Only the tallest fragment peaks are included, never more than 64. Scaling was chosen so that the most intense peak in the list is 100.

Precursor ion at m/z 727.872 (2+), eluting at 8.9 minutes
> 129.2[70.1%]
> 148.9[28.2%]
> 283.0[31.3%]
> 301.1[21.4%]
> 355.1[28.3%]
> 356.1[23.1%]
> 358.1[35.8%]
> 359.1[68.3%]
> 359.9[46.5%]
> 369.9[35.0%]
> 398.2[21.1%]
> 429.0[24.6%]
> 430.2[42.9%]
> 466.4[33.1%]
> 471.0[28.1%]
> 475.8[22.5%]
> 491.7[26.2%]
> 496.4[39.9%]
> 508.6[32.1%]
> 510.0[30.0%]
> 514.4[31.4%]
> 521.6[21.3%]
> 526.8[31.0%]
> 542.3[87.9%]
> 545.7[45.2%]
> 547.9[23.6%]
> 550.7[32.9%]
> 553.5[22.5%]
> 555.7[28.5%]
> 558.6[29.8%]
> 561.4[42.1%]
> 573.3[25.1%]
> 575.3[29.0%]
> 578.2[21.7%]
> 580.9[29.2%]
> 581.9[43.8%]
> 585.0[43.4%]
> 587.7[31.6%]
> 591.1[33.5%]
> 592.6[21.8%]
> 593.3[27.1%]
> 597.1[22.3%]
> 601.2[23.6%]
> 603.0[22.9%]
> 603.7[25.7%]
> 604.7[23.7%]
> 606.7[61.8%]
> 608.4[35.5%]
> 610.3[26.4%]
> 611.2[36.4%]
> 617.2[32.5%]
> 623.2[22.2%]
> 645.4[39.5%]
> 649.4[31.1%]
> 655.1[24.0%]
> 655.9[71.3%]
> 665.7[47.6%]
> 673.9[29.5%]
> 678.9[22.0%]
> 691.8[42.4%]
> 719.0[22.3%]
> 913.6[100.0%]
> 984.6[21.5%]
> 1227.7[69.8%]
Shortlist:
#1 VKDQAAGQDPQAAR | high
Modified residues: none; Share of listed intensity explained: 16%; Bonds covered: 3 of 13
Annotated peaks:
> 129.2[70.1%] "?"
> 148.9[28.2%] "?"
> 283.0[31.3%] "?"
> 301.1[21.4%] "?"
> 355.1[28.3%] "?"
> 356.1[23.1%] "?"
> 358.1[35.8%] "?"
> 359.1[68.3%] "?"
> 359.9[46.5%] "?"
> 369.9[35.0%] "?"
> 398.2[21.1%] "?"
> 429.0[24.6%] "?"
> 430.2[42.9%] "?"
> 466.4[33.1%] "?"
> 471.0[28.1%] "?"
> 475.8[22.5%] "?"
> 491.7[26.2%] "?"
> 496.4[39.9%] "?"
> 508.6[32.1%] "?"
> 510.0[30.0%] "?"
> 514.4[31.4%] "a5"
> 521.6[21.3%] "?"
> 526.8[31.0%] "?"
> 542.3[87.9%] "b5 or y5"
> 545.7[45.2%] "?"
> 547.9[23.6%] "y11-18^2"
> 550.7[32.9%] "?"
> 553.5[22.5%] "?"
> 555.7[28.5%] "?"
> 558.6[29.8%] "?"
> 561.4[42.1%] "?"
> 573.3[25.1%] "?"
> 575.3[29.0%] "?"
> 578.2[21.7%] "?"
> 580.9[29.2%] "?"
> 581.9[43.8%] "?"
> 585.0[43.4%] "?"
> 587.7[31.6%] "?"
> 591.1[33.5%] "?"
> 592.6[21.8%] "?"
> 593.3[27.1%] "?"
> 597.1[22.3%] "?"
> 601.2[23.6%] "?"
> 603.0[22.9%] "?"
> 603.7[25.7%] "?"
> 604.7[23.7%] "?"
> 606.7[61.8%] "?"
> 608.4[35.5%] "?"
> 610.3[26.4%] "?"
> 611.2[36.4%] "?"
> 617.2[32.5%] "?"
> 623.2[22.2%] "?"
> 645.4[39.5%] "?"
> 649.4[31.1%] "?"
> 655.1[24.0%] "?"
> 655.9[71.3%] "?"
> 665.7[47.6%] "?"
> 673.9[29.5%] "?"
> 678.9[22.0%] "?"
> 691.8[42.4%] "?"
> 719.0[22.3%] "parent-18^2"
> 913.6[100.0%] "y9"
> 984.6[21.5%] "y10"
> 1227.7[69.8%] "y12"

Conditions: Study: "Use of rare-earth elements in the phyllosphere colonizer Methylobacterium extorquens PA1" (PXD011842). The sample was prepared from Methylorubrum extorquens PA1. Experimental condition: strain: PA1; material: bacterial cells. Digestion enzyme: trypsin. Fragmentation: HCD; instrument: Orbitrap Fusion. Fragment m/z values are accurate only to about 0.5.